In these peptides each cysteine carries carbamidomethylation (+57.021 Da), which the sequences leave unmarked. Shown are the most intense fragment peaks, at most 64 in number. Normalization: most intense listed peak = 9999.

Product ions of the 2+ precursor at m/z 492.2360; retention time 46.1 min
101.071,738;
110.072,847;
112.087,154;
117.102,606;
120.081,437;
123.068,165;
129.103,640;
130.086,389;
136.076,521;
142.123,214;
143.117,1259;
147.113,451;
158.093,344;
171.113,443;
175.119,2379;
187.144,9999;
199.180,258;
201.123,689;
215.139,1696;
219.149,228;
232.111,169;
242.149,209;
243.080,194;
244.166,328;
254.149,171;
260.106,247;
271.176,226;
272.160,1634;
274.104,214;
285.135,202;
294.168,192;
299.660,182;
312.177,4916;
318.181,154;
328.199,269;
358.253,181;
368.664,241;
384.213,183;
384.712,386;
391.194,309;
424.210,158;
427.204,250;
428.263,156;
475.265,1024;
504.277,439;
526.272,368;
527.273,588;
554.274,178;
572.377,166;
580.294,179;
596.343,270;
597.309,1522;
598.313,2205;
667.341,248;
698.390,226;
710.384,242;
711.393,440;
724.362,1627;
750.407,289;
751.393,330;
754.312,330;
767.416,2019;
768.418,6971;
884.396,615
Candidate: VCGYITDR
Certainty: strong, 90%
Runners-up: nothing close
Theoretical neutral mass: 982.4542 Da
Residues the ladder does not order: T6-D7
Annotated peaks:
112.09,immonium R-NH3
136.08,immonium Y
158.09,y1-NH3
175.12,y1
232.11,a2
260.11,b2
391.19,y3
504.28,y4
667.34,y5
724.36,y6
884.40,y7

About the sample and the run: Proteins were digested with trypsin. Fragmentation | HCD.